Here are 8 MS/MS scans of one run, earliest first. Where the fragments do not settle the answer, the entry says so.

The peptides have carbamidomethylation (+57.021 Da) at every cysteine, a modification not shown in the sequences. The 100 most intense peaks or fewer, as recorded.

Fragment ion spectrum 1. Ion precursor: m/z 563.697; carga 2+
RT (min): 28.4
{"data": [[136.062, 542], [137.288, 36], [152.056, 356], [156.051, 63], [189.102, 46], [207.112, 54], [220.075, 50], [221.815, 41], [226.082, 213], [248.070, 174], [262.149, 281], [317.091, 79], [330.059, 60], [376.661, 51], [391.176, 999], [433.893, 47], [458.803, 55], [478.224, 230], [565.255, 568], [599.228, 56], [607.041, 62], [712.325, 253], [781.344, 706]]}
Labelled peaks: 262.15 (y2+ +SR); 478.22 (y4+ +SE); 712.33 (y6+ +FS); 248.07 (b2+ +SC); 781.34 (y7-H3PO4+); 391.18 (y7-H3PO4++); 317.09 (b3-H3PO4+); 220.08 (a2+)
Call: SCS[Phospho]FSSESR
Reliability: almost certain
Modifications: phosphorylation on S3
Chemical formula: C40H64N13O21PS
Monoisotopic mass: 1125.3798 Da

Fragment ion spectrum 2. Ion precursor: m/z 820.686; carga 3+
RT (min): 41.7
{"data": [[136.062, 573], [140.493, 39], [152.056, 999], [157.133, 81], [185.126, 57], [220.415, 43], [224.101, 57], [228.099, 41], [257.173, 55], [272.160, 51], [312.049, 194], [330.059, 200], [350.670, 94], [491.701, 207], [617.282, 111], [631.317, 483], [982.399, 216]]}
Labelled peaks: 631.32 (y6+); 982.40 (y9+ +PSS[Phospho]); 491.70 (y9++); 185.13 (b2+ +AL); 272.16 (b3+ +S); 350.67 (y7-H3PO4++); 157.13 (a2+)
Call: ALSSAVQASPTS[Phospho]PGGSPSS[Phospho]PSSGQR
Reliability: less likely
Competing matches: ALSSAVQAS[Phospho]PTSPGGSPSS[Phospho]PSSGQR (less likely); ALSSAVQASPTSPGGS[Phospho]PSS[Phospho]PSSGQR (less likely); ALSS[Phospho]AVQASPTSPGGSPSS[Phospho]PSSGQR (less likely)
Same sequence; the site is what is uncertain.

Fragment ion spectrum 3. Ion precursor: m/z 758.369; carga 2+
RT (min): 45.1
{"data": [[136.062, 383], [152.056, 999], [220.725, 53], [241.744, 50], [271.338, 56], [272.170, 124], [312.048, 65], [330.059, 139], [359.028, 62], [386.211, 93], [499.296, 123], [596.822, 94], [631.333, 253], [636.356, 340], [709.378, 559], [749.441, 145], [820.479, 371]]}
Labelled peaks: 272.17 (y2+ +PR); 386.21 (y3+ +N); 499.30 (y4+ +I); 636.36 (y5+ +H); 749.44 (y6+ +L); 820.48 (y7+ +A); 596.82 (y11++); 631.33 (y12-H3PO4++); 709.38 (prec-H3PO4++)
Call: VGS[Phospho]SGDIALHINPR
Reliability: highly likely
Competing matches: VGSS[Phospho]GDIALHINPR (less likely)
Same sequence; the site is what is uncertain.
Modifications: phosphorylation on S3
Chemical formula: C61H103N20O23P
Monoisotopic mass: 1514.7243 Da

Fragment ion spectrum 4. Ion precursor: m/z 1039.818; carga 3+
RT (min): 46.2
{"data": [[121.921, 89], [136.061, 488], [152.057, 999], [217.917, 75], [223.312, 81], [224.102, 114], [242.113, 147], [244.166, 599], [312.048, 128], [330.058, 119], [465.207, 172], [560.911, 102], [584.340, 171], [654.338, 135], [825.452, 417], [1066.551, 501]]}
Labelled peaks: 244.17 (y2+ +PK); 584.34 (y6+); 825.45 (y9+ +PGS); 1066.55 (y12+ +PGS); 654.34 (y15++ +PGS); 224.10 (int(PGS-H2O)); 242.11 (int(PGS))
Call: TNLTSQSSTTNLPGSPGS[Phospho]PGSPGSPGSPGSVPK
Reliability: less likely
Competing matches: TNLTSQSSTTNLPGS[Phospho]PGSPGSPGSPGSPGSVPK (less likely)
Same sequence; the site is what is uncertain.

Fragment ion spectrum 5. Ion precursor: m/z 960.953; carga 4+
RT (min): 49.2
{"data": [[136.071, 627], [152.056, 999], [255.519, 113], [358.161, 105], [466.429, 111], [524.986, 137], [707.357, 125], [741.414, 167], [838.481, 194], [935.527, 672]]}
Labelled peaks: 741.41 (y7+); 838.48 (y8+ +P); 935.53 (y9+ +P); 358.16 (b3+ +LED); 707.36 (b13-H2O++)
Call: LEDVSKPPAYAYPATPSSHPTS[Phospho]PPPAS[Phospho]PPPTPGITR
Reliability: less likely
Competing matches: LEDVS[Phospho]KPPAYAYPATPSSHPTSPPPAS[Phospho]PPPTPGITR (less likely); LEDVSKPPAYAYPAT[Phospho]PSSHPTSPPPAS[Phospho]PPPTPGITR (less likely)
Same sequence; the site is what is uncertain.

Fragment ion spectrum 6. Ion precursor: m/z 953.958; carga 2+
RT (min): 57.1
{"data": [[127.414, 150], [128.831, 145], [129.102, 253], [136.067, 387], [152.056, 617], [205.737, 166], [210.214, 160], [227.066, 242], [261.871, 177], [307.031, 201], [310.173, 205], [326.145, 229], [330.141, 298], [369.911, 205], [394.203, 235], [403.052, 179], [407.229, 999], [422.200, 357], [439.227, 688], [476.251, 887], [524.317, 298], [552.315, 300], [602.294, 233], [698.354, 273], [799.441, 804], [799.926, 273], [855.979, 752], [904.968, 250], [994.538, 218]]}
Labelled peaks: 310.17 (y2+ +YK); 407.23 (y3+ +P); 439.23 (b5+); 552.32 (b6+ +I); 129.10 (y1-H2O+); 476.25 (y4-H3PO4+); 422.20 (b5-NH3+); 698.35 (b7-NH3+); 994.54 (b10-H3PO4+); 524.32 (a6+); 904.97 (prec-H3PO4++); 326.15 (int(PGGN)); 602.29 (int(PGGNIY))
Call: IPGGNIYIS[Phospho]PLKS[Phospho]PYK
Reliability: about even
Competing matches: IPGGNIY[Phospho]ISPLKS[Phospho]PYK (less likely)
Same sequence; the site is what is uncertain.

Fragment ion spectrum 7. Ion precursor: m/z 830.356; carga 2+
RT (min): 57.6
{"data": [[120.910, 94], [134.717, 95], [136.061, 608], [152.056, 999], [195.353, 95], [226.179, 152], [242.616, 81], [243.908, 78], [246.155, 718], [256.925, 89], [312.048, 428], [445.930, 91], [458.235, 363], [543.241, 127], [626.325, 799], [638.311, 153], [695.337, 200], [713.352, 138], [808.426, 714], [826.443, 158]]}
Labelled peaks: 246.16 (y2+ +AR); 458.24 (y4+ +PD); 626.33 (y6+ +PA); 695.34 (y7-H3PO4+); 808.43 (y8-H3PO4+); 543.24 (b6-H3PO4+)
Call: ALSS[Phospho]DSILS[Phospho]PAPDAR
Reliability: less likely
Competing matches: ALSSDS[Phospho]ILS[Phospho]PAPDAR (less likely); ALS[Phospho]SDSILS[Phospho]PAPDAR (less likely)
Same sequence; the site is what is uncertain.

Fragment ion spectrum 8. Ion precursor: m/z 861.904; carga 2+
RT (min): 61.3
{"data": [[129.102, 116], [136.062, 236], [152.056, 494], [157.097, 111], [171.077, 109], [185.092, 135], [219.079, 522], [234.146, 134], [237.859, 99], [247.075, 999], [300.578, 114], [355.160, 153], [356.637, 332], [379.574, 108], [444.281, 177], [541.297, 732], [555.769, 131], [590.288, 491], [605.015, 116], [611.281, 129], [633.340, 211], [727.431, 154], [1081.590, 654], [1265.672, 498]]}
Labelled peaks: 234.15 (y2+ +SK); 444.28 (y4+ +PL); 611.28 (y5+ +S[Phospho]); 590.29 (y10++); 247.08 (b2+ +DM); 129.10 (y1-H2O+); 727.43 (y7-H3PO4+); 1081.59 (y10-H3PO4+); 541.30 (y10-H3PO4++); 1265.67 (y12-H3PO4+); 633.34 (y12-H3PO4++); 219.08 (a2+); 157.10 (int(PS-CO)); 185.09 (int(PS)); 355.16 (int(PEQ))
Call: DMLPSPEQTLS[Phospho]PLSK
Reliability: almost certain
Modifications: phosphorylation on S11
Chemical formula: C71H120N17O28PS
Monoisotopic mass: 1721.7947 Da

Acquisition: The sample was sourced from Homo sapiens. Recorded for this sample: material: cancer cell line. Cleavage enzyme: trypsin. MS instrument: Q Exactive Plus.